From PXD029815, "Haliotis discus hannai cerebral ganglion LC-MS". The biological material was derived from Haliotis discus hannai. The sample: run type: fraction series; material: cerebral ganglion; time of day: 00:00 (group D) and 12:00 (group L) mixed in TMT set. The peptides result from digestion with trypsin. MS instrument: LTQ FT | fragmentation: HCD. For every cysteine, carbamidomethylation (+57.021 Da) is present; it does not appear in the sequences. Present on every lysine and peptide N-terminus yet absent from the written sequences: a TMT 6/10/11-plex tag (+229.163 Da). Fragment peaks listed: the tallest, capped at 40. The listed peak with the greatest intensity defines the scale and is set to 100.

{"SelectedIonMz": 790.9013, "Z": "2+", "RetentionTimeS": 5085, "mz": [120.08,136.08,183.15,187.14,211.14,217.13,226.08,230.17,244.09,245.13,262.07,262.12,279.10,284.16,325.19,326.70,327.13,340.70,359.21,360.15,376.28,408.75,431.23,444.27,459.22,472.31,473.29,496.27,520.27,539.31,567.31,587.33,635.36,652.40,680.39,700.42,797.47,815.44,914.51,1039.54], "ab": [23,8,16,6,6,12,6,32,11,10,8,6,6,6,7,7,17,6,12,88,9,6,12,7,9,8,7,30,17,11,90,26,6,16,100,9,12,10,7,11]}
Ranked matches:
1. EHAIPFDVFNY, 98%
Elemental formula: C73[13C]4H106N15[15N]O20
Precursor mass error: +0.4 ppm
Bond coverage: 5 of 10
From protein: Hemocyanin type 1 (A0A7R6RYX0)
Observed mass: 1579.788 Da
Assignments: 680.39 = b4+, 567.31 = b3+, 360.15 = PFD internal, 230.17 = whole tag, 496.27 = b2+, 120.08 = imm F, 520.27 = b7++, 652.40 = a4+, 183.15 = IP-CO internal, 217.13 = PF-CO internal, 359.21 = b1+, 539.31 = a3+, 1039.54 = b7+, 245.13 = PF internal, 459.22 = PFDV internal, 136.08 = imm Y, 262.12 = FN internal, 279.10 = y2-NH3+, 211.14 = IP internal